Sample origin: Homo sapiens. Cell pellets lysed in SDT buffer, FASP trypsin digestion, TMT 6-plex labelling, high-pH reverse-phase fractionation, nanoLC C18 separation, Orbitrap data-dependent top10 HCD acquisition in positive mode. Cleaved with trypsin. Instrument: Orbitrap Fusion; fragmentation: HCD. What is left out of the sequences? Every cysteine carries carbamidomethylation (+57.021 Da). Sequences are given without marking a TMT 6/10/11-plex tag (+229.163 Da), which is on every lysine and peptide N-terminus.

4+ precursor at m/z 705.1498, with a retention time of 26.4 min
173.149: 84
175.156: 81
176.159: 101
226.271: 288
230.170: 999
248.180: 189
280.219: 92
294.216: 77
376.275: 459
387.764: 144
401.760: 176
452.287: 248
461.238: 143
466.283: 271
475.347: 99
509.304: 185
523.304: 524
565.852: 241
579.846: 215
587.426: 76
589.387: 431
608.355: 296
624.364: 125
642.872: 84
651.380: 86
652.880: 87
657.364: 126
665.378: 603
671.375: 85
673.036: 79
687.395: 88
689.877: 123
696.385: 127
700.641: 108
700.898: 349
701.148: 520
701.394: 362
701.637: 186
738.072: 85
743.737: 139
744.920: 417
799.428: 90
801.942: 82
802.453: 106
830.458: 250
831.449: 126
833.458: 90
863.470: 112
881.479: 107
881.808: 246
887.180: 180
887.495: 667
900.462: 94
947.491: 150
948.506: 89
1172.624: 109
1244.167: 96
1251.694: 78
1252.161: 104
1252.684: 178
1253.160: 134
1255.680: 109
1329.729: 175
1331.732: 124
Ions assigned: 376.28 [y1]; 475.35 [y2]; 589.39 [y3]; 833.46 [y5]; 947.49 [y6]; 652.88 [y7^2+]; 744.92 [y9^2+]; 801.94 [y10^2+]; 830.46 [y11^2+]; 587.43 [b1]; 294.22 [b1^2+]; 401.76 [b3^2+]; 466.28 [b4^2+]; 523.30 [b5^2+]; 579.85 [b6^2+]; 608.36 [b7^2+]; 665.38 [b8^2+]; 624.36 [b11^3+]; 743.74 [b14^3+]; 700.64 [parent-H2O^4+]; 700.90 [parent-NH3^4+]; 900.46 [internal PSKNED]; 230.17 [cleaved tag]; 701.15 [parent-NH3^4+ isotope]; 701.39 [parent-NH3^4+ 2nd isotope]
ID: KSQENLGNPSKNEDNVK
P(correct): 0.99
Calculated monoisotopic mass: 2816.5804 Da
Precursor mass error: -3.6 ppm
Explained intensity: 55%
Bond coverage: 13 of 16
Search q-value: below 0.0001
Source protein: Protein FAM234A (FAM234A, Q9H0X4)
Location: 20-36
Protein's organism: Homo sapiens
Precursor neutral mass: 2816.570 Da
Residues the ladder does not order: S2-Q3, P9-S10, E13-D14